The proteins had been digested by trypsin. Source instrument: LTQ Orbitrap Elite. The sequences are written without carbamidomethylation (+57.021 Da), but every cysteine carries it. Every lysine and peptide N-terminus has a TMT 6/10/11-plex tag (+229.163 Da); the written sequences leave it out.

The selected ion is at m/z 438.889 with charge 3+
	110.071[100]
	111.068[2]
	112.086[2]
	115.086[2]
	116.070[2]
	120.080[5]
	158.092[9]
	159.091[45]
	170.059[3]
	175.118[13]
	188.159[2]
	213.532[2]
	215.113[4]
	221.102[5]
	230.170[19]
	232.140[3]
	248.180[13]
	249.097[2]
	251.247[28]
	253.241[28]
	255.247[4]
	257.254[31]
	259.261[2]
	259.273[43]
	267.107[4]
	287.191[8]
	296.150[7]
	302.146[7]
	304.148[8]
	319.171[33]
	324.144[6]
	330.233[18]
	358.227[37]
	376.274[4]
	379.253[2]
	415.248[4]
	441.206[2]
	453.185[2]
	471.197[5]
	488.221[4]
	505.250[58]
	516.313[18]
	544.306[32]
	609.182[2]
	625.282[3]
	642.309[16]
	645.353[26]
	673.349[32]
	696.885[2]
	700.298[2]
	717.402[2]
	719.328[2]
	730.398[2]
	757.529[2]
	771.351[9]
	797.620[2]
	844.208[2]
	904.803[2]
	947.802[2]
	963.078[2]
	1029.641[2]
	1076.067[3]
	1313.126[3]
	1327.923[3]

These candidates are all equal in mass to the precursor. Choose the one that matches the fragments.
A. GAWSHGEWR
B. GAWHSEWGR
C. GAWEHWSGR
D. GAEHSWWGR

Candidate C. Totals of matched b and y ions: 5 for A, 6 for B, 10 for C and 4 for D.

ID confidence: 0.99
Fragment ions: 175.118 (y_1 +R) | 232.140 (y_2 +G) | 319.171 (y_3 +S) | 505.250 (y_4 +W) | 642.309 (y_5 +H) | 771.351 (y_6 +E) | 287.191 (b_1 +G) | 358.227 (b_2 +A) | 544.306 (b_3 +W) | 673.349 (b_4 +E) | 158.092 (y_1-NH3) | 215.113 (y_2-NH3) | 302.146 (y_3-NH3) | 488.221 (y_4-NH3) | 625.282 (y_5-NH3) | 330.233 (a_2) | 516.313 (a_3) | 645.353 (a_4) | 249.097 (internal EH-H2O) | 267.107 (internal EH) | 296.150 (internal HW-CO) | 324.144 (internal HW) | 453.185 (internal WEH) | 110.071 (immonium H) | 112.086 (immonium R-NH3) | 159.091 (immonium W) | 230.170 (cleaved tag)